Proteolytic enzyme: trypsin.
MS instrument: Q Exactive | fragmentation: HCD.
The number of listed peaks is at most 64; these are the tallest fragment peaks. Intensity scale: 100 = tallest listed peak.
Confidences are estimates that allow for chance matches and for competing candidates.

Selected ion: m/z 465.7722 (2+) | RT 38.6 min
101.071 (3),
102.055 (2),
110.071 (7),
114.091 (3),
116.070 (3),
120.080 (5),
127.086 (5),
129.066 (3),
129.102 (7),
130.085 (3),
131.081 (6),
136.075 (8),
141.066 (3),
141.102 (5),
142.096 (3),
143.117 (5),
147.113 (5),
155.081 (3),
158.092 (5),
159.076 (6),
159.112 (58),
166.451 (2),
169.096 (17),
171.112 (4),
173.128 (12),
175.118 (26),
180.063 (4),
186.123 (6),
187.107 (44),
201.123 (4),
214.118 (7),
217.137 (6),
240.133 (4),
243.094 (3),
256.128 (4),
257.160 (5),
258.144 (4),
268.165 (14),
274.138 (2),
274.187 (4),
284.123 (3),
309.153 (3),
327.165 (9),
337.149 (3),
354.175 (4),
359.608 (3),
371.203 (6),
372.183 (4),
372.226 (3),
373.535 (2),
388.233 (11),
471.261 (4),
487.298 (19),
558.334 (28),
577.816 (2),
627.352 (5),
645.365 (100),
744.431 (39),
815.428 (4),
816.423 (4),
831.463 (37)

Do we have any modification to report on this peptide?
No, none.

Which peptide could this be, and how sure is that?
VSVSAVNVR 0.99

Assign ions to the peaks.
131.081 int(SA-CO); 141.066 int(SA-H2O); 143.117 int(AV-CO); 158.092 y1-NH3; 159.076 int(SA); 159.112 a2; 169.096 b2-H2O; 171.112 int(AV); 175.118 y1; 186.123 int(VN-CO); 187.107 b2; 214.118 int(VN); 240.133 int(VSA-H2O); 256.128 int(SVS-H2O); 257.160 y2-NH3; 258.144 int(VSA); 268.165 b3-H2O; 274.138 int(SVS); 274.187 y2; 371.203 y3-NH3; 388.233 y3; 487.298 y4; 558.334 y5; 627.352 y6-H2O; 645.365 y6; 744.431 y7; 831.463 y8